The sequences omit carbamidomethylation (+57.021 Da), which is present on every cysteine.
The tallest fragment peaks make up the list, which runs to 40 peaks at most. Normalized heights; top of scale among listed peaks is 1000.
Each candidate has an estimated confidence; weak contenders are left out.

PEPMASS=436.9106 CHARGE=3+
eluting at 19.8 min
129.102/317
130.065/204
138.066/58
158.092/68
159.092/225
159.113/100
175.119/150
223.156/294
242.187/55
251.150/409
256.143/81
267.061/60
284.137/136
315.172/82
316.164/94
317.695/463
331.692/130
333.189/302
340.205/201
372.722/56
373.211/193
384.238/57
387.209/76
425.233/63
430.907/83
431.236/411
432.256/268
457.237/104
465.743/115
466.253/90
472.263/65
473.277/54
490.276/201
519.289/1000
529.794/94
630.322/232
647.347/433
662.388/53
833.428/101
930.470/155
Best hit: HLKPWQSVGTR, 99%
PTMs: none
Calculated mass: 1307.7099 Da
Explained intensity: 67%
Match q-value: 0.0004
Protein: Fe(3+) dicitrate-binding periplasmic protein FecB (fecB, P15028)
Organism: Escherichia coli
Precursor neutral mass: 1307.710 Da
Order not fixed by the main ion series: H1-L2, G9-T10
Fragment annotation:
519.289 y5
647.347 y6
431.236 precursor-NH3+++
251.150 b2
333.189 y3
223.156 a2
432.256 y4
630.322 y6-NH3
159.092 imm W
930.470 y8
175.119 y1
284.137 PW internal
331.692 b5++
465.743 y8++
833.428 y7
529.794 y9++
316.164 y3-NH3
430.907 precursor-H2O+++
256.143 PW-CO internal
387.209 b6-NH3++
158.092 y1-NH3
242.187 LK internal

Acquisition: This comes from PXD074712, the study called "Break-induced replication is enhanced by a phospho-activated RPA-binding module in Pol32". The study's record names Escherichia coli and Saccharomyces cerevisiae. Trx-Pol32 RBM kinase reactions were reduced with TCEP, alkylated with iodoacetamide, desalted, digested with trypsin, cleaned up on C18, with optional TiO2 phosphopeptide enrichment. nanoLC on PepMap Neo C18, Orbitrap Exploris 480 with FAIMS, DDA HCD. Sample conditions: material: recombinant Trx-Pol32 RBM (aa 248-264) fusion protein expressed in E. coli; treatment: in vitro kinase reaction with TAP-tagged Cdc5. The digestion used trypsin. The mass spectrometer used was Orbitrap Exploris 480, with HCD as the fragmentation method.